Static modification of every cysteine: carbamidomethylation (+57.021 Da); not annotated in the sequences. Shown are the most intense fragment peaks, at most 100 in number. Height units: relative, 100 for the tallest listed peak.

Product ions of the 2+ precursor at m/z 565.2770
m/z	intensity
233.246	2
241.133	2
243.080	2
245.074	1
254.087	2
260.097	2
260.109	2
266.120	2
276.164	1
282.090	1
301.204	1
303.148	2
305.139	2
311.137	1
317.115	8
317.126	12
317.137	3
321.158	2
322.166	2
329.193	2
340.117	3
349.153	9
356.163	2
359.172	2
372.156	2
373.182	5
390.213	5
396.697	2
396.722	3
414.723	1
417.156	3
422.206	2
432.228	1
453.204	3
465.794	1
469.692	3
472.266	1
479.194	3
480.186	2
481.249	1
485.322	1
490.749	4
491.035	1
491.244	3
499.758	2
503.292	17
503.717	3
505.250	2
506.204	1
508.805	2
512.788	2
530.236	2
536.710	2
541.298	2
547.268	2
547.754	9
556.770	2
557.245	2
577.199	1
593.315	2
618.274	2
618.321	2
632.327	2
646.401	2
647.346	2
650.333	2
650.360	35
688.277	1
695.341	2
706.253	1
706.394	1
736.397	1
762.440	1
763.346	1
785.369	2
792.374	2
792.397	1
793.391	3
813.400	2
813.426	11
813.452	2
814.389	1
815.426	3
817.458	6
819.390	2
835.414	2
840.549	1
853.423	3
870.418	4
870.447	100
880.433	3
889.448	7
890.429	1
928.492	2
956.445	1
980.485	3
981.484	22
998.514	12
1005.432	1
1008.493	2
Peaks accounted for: {"243.080": "b2-NH3+", "260.109": "b2+", "276.164": "y2+", "311.137": "internal YF", "317.126": "b3+", "349.153": "internal QGY", "373.182": "y3-NH3+", "390.213": "y3+", "480.186": "b4+", "481.249": "internal GYFL", "490.749": "y8-H2O++", "491.244": "y8-NH3++", "499.758": "y8++", "503.292": "y4+", "556.770": "precursor-NH3++", "650.360": "y5+", "813.426": "y6+", "853.423": "y7-NH3+", "870.447": "y7+", "980.485": "y8-H2O+", "981.484": "y8-NH3+", "998.514": "y8+"}
ID: MQGYFLNTR
Probability correct: 0.99
Next best: none in contention
PTMs: none
Molecular formula: C50H76N14O14S
Calculated monoisotopic mass: 1128.5386 Da
Mass error: +0.7 ppm
Explained intensity: 60%
Cleavages seen: 7 of 8
Species: Brucella abortus
Order not shown by the fragments: T8-R9

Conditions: The sample originates from Brucella abortus. Recorded for this sample: material: cell lysate; extract: Strep-tag affinity pull-down of MpcA (MagStrep XT beads). Protein digestion was performed with trypsin. Spectra from timsTOF Pro.